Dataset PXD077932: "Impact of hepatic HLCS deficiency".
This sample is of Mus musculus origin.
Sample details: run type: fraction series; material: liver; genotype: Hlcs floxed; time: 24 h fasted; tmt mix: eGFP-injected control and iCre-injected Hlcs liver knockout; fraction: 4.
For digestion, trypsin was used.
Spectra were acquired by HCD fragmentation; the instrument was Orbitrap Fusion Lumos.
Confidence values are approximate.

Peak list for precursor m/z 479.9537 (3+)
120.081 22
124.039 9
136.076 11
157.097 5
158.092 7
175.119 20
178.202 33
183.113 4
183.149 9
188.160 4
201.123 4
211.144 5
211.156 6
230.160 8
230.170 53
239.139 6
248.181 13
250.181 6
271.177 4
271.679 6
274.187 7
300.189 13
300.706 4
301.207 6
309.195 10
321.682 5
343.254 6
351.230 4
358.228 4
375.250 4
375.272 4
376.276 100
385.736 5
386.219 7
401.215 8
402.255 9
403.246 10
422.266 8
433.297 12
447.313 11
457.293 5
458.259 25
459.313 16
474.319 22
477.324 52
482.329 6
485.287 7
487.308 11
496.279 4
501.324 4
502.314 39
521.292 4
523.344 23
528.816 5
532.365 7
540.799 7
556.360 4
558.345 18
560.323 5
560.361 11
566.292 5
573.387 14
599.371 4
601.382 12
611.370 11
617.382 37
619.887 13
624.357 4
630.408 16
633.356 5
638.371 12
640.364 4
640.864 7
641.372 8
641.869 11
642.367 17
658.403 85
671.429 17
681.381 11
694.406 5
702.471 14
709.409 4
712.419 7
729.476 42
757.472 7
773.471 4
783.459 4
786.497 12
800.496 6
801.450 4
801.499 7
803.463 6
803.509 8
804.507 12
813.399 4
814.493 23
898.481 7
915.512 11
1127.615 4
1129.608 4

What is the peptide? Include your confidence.
RVFVVGVGM[+15.9949]TK[+229.1629]
Assignment confidence: high

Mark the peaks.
[(120.081, "b2-NH3 2+"), (230.160, "y2-H2O 2+"), (230.170, "intact tag"), (375.250, "a3"), (376.276, "y1"), (386.219, "b3-NH3"), (403.246, "b3"), (459.313, "y2-H2O"), (474.319, "a4"), (477.324, "y2"), (485.287, "b4-NH3"), (502.314, "b4"), (560.361, "y3-CH4SO"), (573.387, "a5"), (601.382, "b5"), (617.382, "y4-CH4SO"), (624.357, "y3"), (630.408, "a6"), (641.372, "y10 2+"), (641.869, "y10 2+ iso1"), (658.403, "b6"), (681.381, "y4"), (729.476, "a7"), (757.472, "b7"), (773.471, "y6-CH4SO"), (786.497, "a8"), (814.493, "b8")]

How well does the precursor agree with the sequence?
Computed m/z 479.9532, giving +1.1 ppm error.

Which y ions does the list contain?
y1, y2, y3, y4 and y10.

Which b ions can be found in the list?
b3, b4, b5, b6, b7 and b8.

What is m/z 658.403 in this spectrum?
That's b6 at m/z 658.403, in other words the first 6 residues (RVFVVG), charge 1+.